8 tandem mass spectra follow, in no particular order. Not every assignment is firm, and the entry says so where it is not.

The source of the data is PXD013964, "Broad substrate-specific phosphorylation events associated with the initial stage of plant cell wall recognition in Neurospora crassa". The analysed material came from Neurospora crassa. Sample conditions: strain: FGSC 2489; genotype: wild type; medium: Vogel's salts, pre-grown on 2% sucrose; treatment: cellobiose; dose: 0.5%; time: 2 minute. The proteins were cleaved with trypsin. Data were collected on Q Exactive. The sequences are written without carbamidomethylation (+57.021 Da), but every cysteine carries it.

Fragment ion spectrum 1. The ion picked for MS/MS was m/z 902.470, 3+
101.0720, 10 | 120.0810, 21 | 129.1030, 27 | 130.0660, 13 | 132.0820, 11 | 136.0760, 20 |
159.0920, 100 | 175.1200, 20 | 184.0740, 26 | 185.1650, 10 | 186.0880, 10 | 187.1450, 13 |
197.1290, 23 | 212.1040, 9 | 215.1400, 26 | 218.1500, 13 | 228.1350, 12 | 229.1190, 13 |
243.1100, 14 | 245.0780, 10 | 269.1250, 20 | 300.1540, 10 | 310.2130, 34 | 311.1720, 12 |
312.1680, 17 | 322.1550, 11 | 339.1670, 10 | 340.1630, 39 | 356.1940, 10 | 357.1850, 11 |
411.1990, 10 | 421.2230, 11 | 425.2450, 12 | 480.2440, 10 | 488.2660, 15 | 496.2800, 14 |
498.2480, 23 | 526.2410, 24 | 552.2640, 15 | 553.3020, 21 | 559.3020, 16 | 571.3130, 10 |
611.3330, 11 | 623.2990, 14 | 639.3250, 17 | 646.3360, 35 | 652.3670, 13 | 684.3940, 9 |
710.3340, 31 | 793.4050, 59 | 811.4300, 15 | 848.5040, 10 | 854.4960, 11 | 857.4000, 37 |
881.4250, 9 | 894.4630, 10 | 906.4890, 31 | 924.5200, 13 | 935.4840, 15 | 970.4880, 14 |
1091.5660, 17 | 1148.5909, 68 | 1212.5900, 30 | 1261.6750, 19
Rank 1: ITIVEAGVAPGGGAWLGGQLFSAMVM(ox)R at M+1, probability 90%
Formula: C121H194N32O34S2
Calculated monoisotopic mass: 2703.3877 Da
Share of listed intensity explained: 67%
Peak identities:
  101.0720 immonium Q
  120.0810 immonium F
  159.0920 immonium W
  175.1200 y1
  186.0880 internal GGA
  187.1450 a2
  197.1290 b2-H2O
  212.1040 internal PGG
  215.1400 b2
  228.1350 internal AGV
  243.1100 internal GGQ
  269.1250 internal PGGG
  300.1540 internal VEA
  310.2130 b3-H2O
  322.1550 y2
  340.1630 internal PGGGA
  356.1940 internal LGGQ
  421.2230 y3
  488.2660 y4-CH4SO
  526.2410 internal PGGGAW
  552.2640 y4
  559.3020 y5-CH4SO
  623.2990 y5
  646.3360 y6-CH4SO
  684.3940 b7
  710.3340 y6
  793.4050 y7-CH4SO
  854.4960 b9
  857.4000 y7
  906.4890 y8-CH4SO
  970.4880 y8
  1091.5660 y10-CH4SO
  1148.5909 y11-CH4SO
  1212.5900 y11
  1261.6750 y12-CH4SO

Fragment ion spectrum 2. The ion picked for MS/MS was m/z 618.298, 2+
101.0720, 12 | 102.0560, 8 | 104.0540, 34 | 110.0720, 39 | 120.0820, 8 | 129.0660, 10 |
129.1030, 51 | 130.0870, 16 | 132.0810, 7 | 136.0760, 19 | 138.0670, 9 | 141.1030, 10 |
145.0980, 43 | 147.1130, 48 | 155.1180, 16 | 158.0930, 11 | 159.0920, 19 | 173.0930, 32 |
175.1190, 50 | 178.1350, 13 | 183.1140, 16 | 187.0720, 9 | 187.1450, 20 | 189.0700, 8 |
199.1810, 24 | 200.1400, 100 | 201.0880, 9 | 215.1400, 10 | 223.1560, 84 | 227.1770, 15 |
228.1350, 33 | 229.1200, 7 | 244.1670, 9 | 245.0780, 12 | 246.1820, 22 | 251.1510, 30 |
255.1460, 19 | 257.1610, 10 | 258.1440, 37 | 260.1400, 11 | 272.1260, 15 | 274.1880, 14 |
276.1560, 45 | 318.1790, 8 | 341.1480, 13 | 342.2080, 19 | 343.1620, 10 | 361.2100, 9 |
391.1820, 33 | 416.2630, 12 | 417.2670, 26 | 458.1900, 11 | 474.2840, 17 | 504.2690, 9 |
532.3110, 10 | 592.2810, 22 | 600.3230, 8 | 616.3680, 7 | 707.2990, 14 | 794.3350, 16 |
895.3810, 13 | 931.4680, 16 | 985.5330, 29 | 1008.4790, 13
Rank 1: NILTSN(deam)GMQEK, probability 95%
Formula: C50H86N14O20S
Calculated monoisotopic mass: 1234.5864 Da
Share of listed intensity explained: 35%
Peak identities:
  101.0720 immonium Q
  102.0560 immonium E
  104.0540 immonium M
  129.1030 y1-H2O
  130.0870 y1-NH3
  147.1130 y1
  200.1400 a2
  228.1350 b2
  258.1440 y2-H2O
  276.1560 y2
  592.2810 y5
  707.2990 y6
  794.3350 y7
  895.3810 y8
  1008.4790 y9

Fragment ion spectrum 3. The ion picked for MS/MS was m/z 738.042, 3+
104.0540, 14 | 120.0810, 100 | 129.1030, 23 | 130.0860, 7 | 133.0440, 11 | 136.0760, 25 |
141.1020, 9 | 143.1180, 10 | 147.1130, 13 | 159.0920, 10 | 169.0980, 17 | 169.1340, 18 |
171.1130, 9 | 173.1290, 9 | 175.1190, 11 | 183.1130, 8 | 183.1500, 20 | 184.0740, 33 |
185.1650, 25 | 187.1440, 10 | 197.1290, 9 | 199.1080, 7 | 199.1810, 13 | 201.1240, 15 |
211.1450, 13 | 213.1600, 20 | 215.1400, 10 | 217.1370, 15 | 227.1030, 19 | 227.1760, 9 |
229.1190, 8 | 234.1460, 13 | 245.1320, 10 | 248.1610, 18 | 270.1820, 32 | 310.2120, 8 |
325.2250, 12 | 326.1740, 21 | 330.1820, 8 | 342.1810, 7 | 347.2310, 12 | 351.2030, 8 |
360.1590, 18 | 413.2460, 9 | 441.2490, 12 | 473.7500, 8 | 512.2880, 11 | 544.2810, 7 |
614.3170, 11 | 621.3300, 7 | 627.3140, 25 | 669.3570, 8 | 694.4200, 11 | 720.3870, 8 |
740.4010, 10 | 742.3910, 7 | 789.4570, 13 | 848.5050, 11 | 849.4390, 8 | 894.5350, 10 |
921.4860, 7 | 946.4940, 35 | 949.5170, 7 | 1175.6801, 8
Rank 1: IMDLLATLCSFPEVLETMK at M+1, probability 90%
Formula: C98H163N21O30S3
Calculated monoisotopic mass: 2210.1037 Da
Share of listed intensity explained: 33%
Peak identities:
  104.0540 immonium M
  120.0810 immonium F
  129.1030 y1-H2O
  130.0860 y1-NH3
  133.0440 immonium C(cam)
  147.1130 y1
  217.1370 a2
  245.1320 b2
  326.1740 internal PEV
  360.1590 b3
  473.7500 y8++
  621.3300 y5
  740.4010 b7-H2O
  849.4390 y7
  946.4940 y8

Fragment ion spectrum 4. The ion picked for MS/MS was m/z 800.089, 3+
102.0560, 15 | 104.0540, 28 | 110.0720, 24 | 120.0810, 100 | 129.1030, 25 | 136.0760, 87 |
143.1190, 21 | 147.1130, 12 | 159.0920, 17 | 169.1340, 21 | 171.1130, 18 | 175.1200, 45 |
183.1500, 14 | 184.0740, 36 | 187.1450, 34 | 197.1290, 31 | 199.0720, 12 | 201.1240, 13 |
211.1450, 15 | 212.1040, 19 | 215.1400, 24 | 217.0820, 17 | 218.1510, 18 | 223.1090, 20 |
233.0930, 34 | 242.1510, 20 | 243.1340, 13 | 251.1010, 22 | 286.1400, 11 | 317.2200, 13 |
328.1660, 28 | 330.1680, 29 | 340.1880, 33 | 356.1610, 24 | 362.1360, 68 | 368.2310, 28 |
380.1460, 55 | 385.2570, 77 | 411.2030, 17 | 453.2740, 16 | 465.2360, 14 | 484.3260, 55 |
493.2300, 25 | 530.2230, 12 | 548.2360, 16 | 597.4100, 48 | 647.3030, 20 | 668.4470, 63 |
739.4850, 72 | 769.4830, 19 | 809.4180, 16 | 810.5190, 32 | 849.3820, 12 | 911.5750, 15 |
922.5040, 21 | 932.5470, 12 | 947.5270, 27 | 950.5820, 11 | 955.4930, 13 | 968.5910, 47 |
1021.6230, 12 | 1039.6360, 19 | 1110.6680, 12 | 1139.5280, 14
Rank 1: YSELPSFSEVM(ox)AAGTAAALVPIR at M+2, probability 90%
Formula: C107H170N26O34S
Calculated monoisotopic mass: 2395.2093 Da
Share of listed intensity explained: 72%
Peak identities:
  102.0560 immonium E
  104.0540 immonium M
  120.0810 immonium F
  136.0760 immonium Y
  169.1340 internal VP-CO
  175.1200 y1
  183.1500 internal LP-CO
  197.1290 internal VP
  199.0720 internal SE-H2O
  211.1450 internal LP
  215.1400 internal EL-CO
  217.0820 internal SE
  223.1090 a2
  233.0930 b2-H2O
  243.1340 internal EL
  251.1010 b2
  330.1680 internal SEL
  340.1880 internal ELP
  362.1360 b3-H2O
  368.2310 y3-NH3
  380.1460 b3
  385.2570 y3
  465.2360 a4
  484.3260 y4
  493.2300 b4
  548.2360 internal PSFSE
  597.4100 y5
  647.3030 internal PSFSEV
  668.4470 y6
  739.4850 y7
  810.5190 y8
  911.5750 y9
  950.5820 y10-H2O
  968.5910 y10
  1021.6230 y11-H2O
  1039.6360 y11
  1110.6680 y12
  1139.5280 b10

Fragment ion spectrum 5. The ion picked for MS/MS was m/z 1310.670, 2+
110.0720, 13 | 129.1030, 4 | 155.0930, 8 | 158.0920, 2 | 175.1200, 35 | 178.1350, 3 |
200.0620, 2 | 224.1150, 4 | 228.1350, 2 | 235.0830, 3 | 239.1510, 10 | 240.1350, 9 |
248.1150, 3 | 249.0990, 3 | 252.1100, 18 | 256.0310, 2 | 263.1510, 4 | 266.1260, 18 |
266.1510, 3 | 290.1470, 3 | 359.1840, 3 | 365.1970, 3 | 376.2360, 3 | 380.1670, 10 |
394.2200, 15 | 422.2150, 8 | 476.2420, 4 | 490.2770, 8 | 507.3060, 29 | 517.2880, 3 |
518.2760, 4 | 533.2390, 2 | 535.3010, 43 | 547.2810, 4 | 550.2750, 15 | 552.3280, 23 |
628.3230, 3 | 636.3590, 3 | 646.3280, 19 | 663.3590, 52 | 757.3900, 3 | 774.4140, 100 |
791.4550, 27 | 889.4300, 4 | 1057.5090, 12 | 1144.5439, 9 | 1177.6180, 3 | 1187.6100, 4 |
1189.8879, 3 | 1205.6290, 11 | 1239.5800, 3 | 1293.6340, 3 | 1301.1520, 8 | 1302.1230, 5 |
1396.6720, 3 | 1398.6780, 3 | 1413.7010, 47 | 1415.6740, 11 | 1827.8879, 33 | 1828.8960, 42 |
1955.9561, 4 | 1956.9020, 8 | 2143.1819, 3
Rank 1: IGINHQKPMSVPTASPADGGLASVDR at M+2, probability 90%
Formula: C111H184N34O37S
Calculated monoisotopic mass: 2617.3282 Da
Share of listed intensity explained: 78%
Peak identities:
  110.0720 immonium H
  158.0920 y1-NH3
  175.1200 y1
  224.1150 internal NH-CO
  228.1350 internal IN
  252.1100 internal NH
  266.1260 internal HQ
  290.1470 y2
  380.1670 internal NHQ
  394.2200 internal HQK
  422.2150 internal GINH
  476.2420 y4
  507.3060 a5
  517.2880 b5-H2O
  518.2760 b5-NH3
  535.3010 b5
  547.2810 y5
  646.3280 b6-NH3
  663.3590 b6
  757.3900 y8-NH3
  774.4140 y8
  791.4550 b7
  889.4300 y9
  1057.5090 y11
  1144.5439 y12
  1205.6290 b11
  1301.1520 parent-NH3++
  1396.6720 y15-NH3
  1413.7010 y15
  1827.8879 y19
  1828.8960 y19 isotope
  1955.9561 y20

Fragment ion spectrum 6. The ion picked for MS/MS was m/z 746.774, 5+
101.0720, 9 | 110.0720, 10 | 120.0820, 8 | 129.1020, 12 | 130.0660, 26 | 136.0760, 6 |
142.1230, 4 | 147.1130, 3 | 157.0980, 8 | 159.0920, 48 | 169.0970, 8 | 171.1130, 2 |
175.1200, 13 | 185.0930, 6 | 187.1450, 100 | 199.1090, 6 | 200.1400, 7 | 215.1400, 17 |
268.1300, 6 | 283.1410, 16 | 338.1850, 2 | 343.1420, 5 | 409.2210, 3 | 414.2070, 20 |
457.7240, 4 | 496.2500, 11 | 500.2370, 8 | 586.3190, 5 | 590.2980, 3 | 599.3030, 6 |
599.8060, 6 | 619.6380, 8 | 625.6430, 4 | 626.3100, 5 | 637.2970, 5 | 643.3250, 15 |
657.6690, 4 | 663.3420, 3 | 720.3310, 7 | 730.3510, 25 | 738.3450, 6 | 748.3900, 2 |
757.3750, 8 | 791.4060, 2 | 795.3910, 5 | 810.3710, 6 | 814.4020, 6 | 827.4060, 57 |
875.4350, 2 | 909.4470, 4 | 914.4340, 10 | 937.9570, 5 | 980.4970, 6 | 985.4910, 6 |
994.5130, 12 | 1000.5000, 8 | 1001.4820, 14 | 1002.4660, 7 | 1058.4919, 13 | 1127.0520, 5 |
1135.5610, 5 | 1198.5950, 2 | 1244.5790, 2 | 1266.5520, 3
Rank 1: TIPTSVDHTPKPHPASPTHSLPANWGSSPSFSAYR at M+2, probability 85% or TIPTSVDHTPKPHPASPTHSLPAN(deam)WGSSPSFSAYR at M+1, probability 5%
The extra dalton could be deamidation or an isotope peak.
Formula: C167H247N47O51
Calculated monoisotopic mass: 3726.8179 Da
Share of listed intensity explained: 68%
Peak identities under the best match:
  110.0720 immonium H
  120.0820 immonium F
  136.0760 immonium Y
  157.0980 internal SP-CO
  159.0920 immonium W
  169.0970 internal PA
  171.1130 internal PT-CO
  175.1200 y1
  185.0930 internal SP
  187.1450 a2
  199.1090 internal PT
  215.1400 b2
  283.1410 internal PAN
  338.1850 y2
  409.2210 y3
  414.2070 y7++
  457.7240 y8++
  496.2500 y4
  500.2370 internal PTSVD
  637.2970 internal PTSVDH
  643.3250 y5
  730.3510 y6
  810.3710 y7-NH3
  827.4060 y7
  914.4340 y8
  1001.4820 y9
  1058.4919 y10
  1244.5790 y11

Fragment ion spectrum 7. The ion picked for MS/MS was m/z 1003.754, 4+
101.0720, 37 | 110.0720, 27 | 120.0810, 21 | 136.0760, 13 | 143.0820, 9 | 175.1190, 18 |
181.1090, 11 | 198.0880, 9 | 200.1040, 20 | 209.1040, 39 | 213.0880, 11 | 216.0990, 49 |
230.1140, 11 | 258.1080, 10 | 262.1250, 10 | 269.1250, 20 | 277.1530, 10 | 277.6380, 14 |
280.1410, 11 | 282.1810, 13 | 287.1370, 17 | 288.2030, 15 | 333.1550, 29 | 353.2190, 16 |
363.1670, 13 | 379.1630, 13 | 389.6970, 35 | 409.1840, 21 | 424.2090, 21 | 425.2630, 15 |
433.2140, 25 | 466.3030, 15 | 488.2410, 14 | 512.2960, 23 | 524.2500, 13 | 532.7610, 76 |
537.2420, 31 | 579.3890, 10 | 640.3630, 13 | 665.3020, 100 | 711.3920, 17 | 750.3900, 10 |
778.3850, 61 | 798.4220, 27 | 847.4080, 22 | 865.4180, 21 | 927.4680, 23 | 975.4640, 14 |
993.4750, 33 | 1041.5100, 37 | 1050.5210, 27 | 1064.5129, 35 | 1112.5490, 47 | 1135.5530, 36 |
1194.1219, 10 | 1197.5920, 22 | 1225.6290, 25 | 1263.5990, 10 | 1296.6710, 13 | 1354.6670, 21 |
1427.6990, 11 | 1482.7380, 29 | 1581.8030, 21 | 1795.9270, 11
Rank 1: HAAEQQLSQAAQTNFSQYLVTLVQELANESAQSHIR at M+1, probability 65% or HAAEQQLSQAAQTNFSQ(deam)YLVTLVQELANESAQSHIR, probability 20% or HAAEQQLSQAAQTN(deam)FSQYLVTLVQELANESAQSHIR, probability 10%
The extra dalton could be deamidation or an isotope peak.
Peak identities under the best match:
  101.0720 immonium Q
  110.0720 immonium H
  120.0810 immonium F
  136.0760 immonium Y
  143.0820 internal AA
  175.1190 y1
  181.1090 a2
  198.0880 internal SQ-H2O
  200.1040 internal QA
  209.1040 b2
  216.0990 internal SQ
  230.1140 internal QT
  258.1080 internal EQ
  269.1250 b5++
  277.1530 internal YL
  280.1410 b3
  287.1370 internal SQA
  288.2030 y2
  333.1550 b6++
  363.1670 internal TNF
  379.1630 internal SQY
  389.6970 b7++
  409.1840 b4
  424.2090 b8-H2O++
  425.2630 y3
  433.2140 b8++
  488.2410 b9-H2O++
  512.2960 y4
  524.2500 b10-NH3++
  532.7610 b10++
  537.2420 b5
  665.3020 b6
  711.3920 y6
  750.3900 a7
  778.3850 b7
  798.4220 y7
  847.4080 b8-H2O
  865.4180 b8
  927.4680 y8
  975.4640 b9-H2O
  993.4750 b9
  1041.5100 y9
  1064.5129 b10
  1112.5490 y10
  1135.5530 b11
  1225.6290 y11
  1263.5990 b12
  1354.6670 y12
  1482.7380 y13
  1581.8030 y14
  1795.9270 y16

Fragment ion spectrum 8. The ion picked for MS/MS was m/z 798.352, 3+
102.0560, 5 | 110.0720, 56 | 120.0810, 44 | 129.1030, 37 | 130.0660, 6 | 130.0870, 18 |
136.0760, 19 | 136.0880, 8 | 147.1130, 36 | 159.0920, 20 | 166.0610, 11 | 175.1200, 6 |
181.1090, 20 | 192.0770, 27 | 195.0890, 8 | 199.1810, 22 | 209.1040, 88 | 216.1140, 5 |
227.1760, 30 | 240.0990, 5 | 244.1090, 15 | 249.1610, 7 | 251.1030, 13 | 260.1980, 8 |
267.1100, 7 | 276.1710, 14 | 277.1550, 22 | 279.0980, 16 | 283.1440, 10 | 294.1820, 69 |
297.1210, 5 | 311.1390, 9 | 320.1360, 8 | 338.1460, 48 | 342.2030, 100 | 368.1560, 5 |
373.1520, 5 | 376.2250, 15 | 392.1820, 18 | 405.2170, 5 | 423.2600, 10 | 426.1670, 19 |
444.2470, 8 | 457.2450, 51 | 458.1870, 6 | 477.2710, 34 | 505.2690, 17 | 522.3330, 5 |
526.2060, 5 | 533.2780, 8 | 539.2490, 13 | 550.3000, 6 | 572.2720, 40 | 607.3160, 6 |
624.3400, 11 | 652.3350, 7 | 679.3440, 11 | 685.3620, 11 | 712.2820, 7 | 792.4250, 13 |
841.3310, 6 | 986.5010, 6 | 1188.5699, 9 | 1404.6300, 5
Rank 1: AHEMGWEFSESDGHIEQQFK at M+1, probability 99%
Formula: C105H146N28O35S
Calculated monoisotopic mass: 2391.0226 Da
Share of listed intensity explained: 51%
Peak identities:
  102.0560 immonium E
  110.0720 immonium H
  120.0810 immonium F
  129.1030 y1-H2O
  130.0870 y1-NH3
  147.1130 y1
  159.0920 immonium W
  181.1090 a2
  195.0890 internal GH
  209.1040 b2
  216.1140 internal GW-CO
  244.1090 internal GW
  267.1100 internal HE
  276.1710 y2-H2O
  277.1550 y2-NH3
  294.1820 y2
  320.1360 b3-H2O
  338.1460 b3
  373.1520 internal GWE
  405.2170 y3-NH3
  526.2060 b5
  533.2780 y4-NH3
  550.3000 y4
  679.3440 y5
  712.2820 b6
  792.4250 y6
  841.3310 b7
  986.5010 y8
  1188.5699 y10
  1404.6300 y12